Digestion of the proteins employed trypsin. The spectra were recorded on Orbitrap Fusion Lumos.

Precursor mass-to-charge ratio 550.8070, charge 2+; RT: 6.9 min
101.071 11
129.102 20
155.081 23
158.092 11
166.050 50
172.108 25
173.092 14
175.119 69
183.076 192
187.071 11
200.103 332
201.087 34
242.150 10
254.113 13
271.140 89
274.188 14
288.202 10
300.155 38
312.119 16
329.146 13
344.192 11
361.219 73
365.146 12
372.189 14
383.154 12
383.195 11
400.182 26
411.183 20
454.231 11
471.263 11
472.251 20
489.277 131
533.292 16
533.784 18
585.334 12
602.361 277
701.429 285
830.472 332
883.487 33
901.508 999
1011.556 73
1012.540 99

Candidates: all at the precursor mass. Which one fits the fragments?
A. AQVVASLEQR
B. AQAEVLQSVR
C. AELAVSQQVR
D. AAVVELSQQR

Best fit: B
How many b and y ions match? 3 for A, 11 for B, 3 for C and 2 for D.

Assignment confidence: 99%
Annotated peaks:
175.119: y1
274.188: y2
361.219: y3
489.277: y4
602.361: y5
701.429: y6
830.472: y7
901.508: y8
200.103: b2
271.140: b3
400.182: b4
158.092: y1-17
344.192: y3-17
471.263: y4-18
472.251: y4-17
585.334: y5-17
1011.556: y9-18
1012.540: y9-17
183.076: b2-17
254.113: b3-17
383.154: b4-17
172.108: a2
372.189: a4
173.092: int AE-28
201.087: int AE
242.150: int LQ
300.155: int AEV
329.146: int QAE
101.071: immonium Q